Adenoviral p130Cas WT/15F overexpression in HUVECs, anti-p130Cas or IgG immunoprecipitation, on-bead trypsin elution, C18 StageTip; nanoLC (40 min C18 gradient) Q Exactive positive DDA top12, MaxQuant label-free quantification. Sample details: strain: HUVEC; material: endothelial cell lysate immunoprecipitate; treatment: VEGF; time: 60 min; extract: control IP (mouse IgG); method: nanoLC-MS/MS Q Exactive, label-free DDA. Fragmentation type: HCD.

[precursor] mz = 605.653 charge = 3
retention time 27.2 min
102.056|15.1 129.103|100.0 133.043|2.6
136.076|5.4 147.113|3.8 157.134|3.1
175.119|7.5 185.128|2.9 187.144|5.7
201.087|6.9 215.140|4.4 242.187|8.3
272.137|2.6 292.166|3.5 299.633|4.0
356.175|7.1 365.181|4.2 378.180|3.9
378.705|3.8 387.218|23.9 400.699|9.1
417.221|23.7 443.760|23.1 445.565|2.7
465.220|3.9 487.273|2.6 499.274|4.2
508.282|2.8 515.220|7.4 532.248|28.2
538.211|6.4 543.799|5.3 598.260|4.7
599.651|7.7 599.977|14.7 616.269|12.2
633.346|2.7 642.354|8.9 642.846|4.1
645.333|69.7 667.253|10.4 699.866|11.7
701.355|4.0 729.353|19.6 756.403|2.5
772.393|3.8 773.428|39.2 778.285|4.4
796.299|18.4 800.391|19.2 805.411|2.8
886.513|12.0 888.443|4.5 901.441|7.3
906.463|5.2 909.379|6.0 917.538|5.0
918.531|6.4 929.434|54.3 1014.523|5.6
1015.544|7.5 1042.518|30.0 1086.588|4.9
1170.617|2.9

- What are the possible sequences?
  - RDNETLAELKIDNQR (99%)

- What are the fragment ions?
  102.056 imm(E), 157.134 internal LA-CO, 175.119 y1, 185.128 internal LA, 187.144 internal TL-CO, 201.087 internal AE, 215.140 internal TL, 242.187 internal LK, 272.137 b2, 299.633 b5-H2O^2, 356.175 b6-H2O^2, 365.181 b6^2, 378.705 y6-NH3^2, 387.218 y6^2, 400.699 b7^2, 417.221 y3, 443.760 y7^2, 465.220 b8^2, 499.274 y8-H2O^2, 508.282 y8^2, 515.220 b4, 532.248 y4, 543.799 y9^2, 598.260 b5-H2O, 599.651 p-H2O^3, 599.977 p-NH3^3, 616.269 b5, 633.346 b11-H2O^2, 642.354 b11^2, 645.333 y5, 699.866 b12^2, 701.355 a6, 729.353 b6, 756.403 y6-NH3, 772.393 a7, 773.428 y6, 800.391 b7, 886.513 y7, 901.441 a8, 929.434 b8, 1014.523 a9, 1042.518 b9, 1086.588 y9, 1170.617 b10

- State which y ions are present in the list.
  y1, y3, y4, y5, y6, y7, y8 and y9.

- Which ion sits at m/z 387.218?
  mz=387.218; ion=y6^2; description=the last 6 residues (KIDNQR), charge 2+

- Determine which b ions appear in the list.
  b2, b4, b5, b6, b7, b8, b9, b10, b11 and b12.